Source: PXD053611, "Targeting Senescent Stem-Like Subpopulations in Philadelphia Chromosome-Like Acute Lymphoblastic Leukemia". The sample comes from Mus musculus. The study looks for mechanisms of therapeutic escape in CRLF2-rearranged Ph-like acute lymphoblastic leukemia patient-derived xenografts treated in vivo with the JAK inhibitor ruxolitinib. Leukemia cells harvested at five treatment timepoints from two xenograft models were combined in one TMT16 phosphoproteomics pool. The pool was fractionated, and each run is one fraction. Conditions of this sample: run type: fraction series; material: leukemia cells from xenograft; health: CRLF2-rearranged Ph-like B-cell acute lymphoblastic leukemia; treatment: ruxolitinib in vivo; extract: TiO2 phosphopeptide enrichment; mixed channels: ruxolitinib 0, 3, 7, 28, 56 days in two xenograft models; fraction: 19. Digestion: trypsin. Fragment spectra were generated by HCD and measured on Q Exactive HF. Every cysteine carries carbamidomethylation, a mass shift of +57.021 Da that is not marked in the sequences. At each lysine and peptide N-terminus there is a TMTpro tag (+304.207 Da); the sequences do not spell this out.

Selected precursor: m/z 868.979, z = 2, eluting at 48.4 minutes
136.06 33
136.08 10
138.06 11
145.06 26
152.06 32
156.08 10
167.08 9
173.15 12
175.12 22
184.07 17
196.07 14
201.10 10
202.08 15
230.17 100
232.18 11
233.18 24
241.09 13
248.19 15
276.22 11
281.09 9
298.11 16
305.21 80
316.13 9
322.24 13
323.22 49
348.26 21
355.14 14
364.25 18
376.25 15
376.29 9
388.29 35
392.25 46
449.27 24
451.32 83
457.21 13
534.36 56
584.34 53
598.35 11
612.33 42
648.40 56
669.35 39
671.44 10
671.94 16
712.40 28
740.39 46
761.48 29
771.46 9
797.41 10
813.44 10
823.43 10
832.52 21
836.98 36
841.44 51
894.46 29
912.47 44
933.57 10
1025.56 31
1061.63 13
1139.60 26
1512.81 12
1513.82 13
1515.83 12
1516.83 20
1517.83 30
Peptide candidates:
1. SGYGATALNM[+15.9949]K, near certain, 99%
Mods: oxidation on M10
Monoisotopic mass: 1735.9424 Da
Backbone bonds with an ion: 10 of 10
From protein: NAD(P)H oxidoreductase RTN4IP1, mitochondrial (Rtn4ip1, Q924D0)
Location: 92-102
Protein's organism: Mus musculus
Observed mass: 1735.943 Da
Order taken from the database: none
Peak labels:
- y1, 451.32
- y2, 598.35
- y3, 712.40
- b1, 392.25
- b2, 449.27
- b3, 612.33
- b4, 669.35
- b5, 740.39
- b6, 841.44
- b7, 912.47
- b8, 1025.56
- b9, 1139.60
- y2-CH4SO, 534.36
- y3-CH4SO, 648.40
- y4-CH4SO, 761.48
- y5-CH4SO, 832.52
- y6-CH4SO, 933.57
- y8-CH4SO, 1061.63
- b6-H2O, 823.43
- b7-H2O, 894.46
- a1, 364.25
- a3, 584.34
- a6, 813.44
- p-CH4SO^2, 836.98
- immonium Y, 136.08
- tag ion, 305.21